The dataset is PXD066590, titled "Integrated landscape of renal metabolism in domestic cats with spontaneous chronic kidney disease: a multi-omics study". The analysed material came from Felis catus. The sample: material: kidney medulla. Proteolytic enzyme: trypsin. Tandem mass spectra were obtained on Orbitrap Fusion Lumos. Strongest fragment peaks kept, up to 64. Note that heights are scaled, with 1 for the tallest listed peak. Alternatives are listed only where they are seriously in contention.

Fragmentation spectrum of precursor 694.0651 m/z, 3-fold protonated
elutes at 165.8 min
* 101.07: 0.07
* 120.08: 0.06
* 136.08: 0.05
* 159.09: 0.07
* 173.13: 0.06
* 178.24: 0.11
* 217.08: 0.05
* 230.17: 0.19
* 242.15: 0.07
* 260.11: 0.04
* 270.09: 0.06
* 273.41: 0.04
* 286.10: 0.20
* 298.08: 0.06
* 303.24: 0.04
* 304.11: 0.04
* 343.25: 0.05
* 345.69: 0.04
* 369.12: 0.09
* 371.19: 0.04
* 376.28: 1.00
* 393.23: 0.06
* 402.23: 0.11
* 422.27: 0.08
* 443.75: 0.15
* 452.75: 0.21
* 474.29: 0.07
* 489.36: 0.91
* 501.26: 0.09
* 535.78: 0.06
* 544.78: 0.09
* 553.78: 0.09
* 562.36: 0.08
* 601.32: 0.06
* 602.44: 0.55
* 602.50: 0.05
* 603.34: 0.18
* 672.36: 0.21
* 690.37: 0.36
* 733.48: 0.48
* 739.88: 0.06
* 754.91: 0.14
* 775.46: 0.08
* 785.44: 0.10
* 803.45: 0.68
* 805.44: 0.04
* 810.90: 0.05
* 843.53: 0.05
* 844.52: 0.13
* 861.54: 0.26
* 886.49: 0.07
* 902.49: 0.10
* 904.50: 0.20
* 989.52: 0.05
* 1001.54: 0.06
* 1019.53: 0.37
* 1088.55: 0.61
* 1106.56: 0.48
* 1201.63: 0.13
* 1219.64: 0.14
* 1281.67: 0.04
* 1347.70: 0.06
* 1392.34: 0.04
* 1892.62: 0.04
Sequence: (tmt)-LMESITDSLQMLIK(tmt)
Conf.: 0.99
Modified residues: a TMT 6/10/11-plex tag on the N-terminus and a TMT 6/10/11-plex tag on K14 | Elemental formula: C86[13C]8H164N18[15N]2O27S2 | Theoretical neutral mass: 2079.1725 Da | Intensity explained: 76% | Backbone bonds with an ion: 13 of 13 | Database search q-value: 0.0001 | Organism: Felis catus | Precursor neutral mass: 2079.173 Da
Ions assigned:
m/z 101.07: imm(Q)
m/z 217.08: int ES
m/z 230.17: whole tag
m/z 242.15: int LQ
m/z 260.11: int QM
m/z 286.10: int TDS-H2O
m/z 304.11: int TDS
m/z 343.25: b1
m/z 376.28: y1
m/z 474.29: b2
m/z 489.36: y2
m/z 602.44: y3
m/z 603.34: b3
m/z 672.36: b4-H2O
m/z 690.37: b4
m/z 733.48: y4
m/z 775.46: a5
m/z 785.44: b5-H2O
m/z 803.45: b5
m/z 844.52: y5-NH3
m/z 861.54: y5
m/z 886.49: b6-H2O
m/z 904.50: b6
m/z 1019.53: b7
m/z 1088.55: b8-H2O
m/z 1106.56: b8
m/z 1201.63: b9-H2O
m/z 1219.64: b9
m/z 1347.70: b10